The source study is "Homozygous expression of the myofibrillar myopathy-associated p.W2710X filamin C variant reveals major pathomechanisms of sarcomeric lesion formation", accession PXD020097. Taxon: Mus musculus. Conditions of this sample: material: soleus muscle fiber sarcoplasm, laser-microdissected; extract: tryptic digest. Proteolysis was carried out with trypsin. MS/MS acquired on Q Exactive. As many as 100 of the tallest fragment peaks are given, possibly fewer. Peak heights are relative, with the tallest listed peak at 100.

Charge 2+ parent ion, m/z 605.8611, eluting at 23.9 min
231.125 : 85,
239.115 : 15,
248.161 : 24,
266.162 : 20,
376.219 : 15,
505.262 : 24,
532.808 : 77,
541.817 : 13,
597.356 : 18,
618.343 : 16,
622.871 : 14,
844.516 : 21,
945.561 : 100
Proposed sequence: KHTLIIEGATK, probability 0.99
Monoisotopic mass: 1209.7081 Da | Precursor mass error: -0.4 ppm | Share of listed intensity explained: 74% | From protein: Myosin-binding protein C, slow-type (Mybpc1, A0A571BEN1) | Position in protein: 384-394 | Neutral mass: 1209.708 Da | Order taken from the database: G8-A9
What each peak is: 945.561 = y9 | 532.808 = b10++ | 505.262 = y5 | 248.161 = y2 | 844.516 = y8 | 266.162 = b2 | 618.343 = y6 | 239.115 = internal-HT | 376.219 = y4 | 541.817 = y10++